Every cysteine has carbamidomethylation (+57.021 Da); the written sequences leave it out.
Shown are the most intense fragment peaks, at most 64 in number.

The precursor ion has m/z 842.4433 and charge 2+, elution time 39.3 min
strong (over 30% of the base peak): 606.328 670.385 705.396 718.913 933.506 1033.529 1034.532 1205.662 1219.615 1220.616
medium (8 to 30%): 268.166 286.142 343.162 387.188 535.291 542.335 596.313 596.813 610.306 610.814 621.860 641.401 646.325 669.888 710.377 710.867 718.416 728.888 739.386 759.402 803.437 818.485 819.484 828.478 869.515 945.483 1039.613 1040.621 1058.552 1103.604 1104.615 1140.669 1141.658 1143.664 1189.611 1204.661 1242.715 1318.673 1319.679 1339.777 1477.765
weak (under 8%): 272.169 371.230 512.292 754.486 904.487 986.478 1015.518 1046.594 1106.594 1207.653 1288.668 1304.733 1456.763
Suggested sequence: AGVPAVMLWLGSTEPR (very likely)
Formula: C76H122N20O21S; Explained intensity: 11%; Bonds covered: 8 of 15; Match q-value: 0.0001; Source protein: M20 (Carboxypeptidase Ss1) subfamily protein (MXAN_5097, Q1D272); Location: 376-391; Protein's organism: Myxococcus xanthus; Measured neutral mass: 1682.872 Da
Peaks accounted for: 272.17: y2, 646.33: y6, 728.89: y13^2, 759.40: y7, 945.48: y8, 1058.55: y9, 1189.61: y10, 1288.67: y11, 1456.76: y13
Likely interfering peptide: LQVEHPVTEWVTGLDLVAM(+15.99)QIK [z=3] - 535.29: y4, 606.33: y5, 705.40: y6, 818.49: y7, 904.49: b8, 933.51: y8, 1033.53: b9, 1046.59: y9, 1204.66: y11, 1219.62: b10

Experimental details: Sample organism: Myxococcus xanthus DK 1622. Sample details: strain: DK1622 background; material: cells. Enzyme: trypsin. Acquisition details: instrument Orbitrap Exploris 480, fragmentation HCD.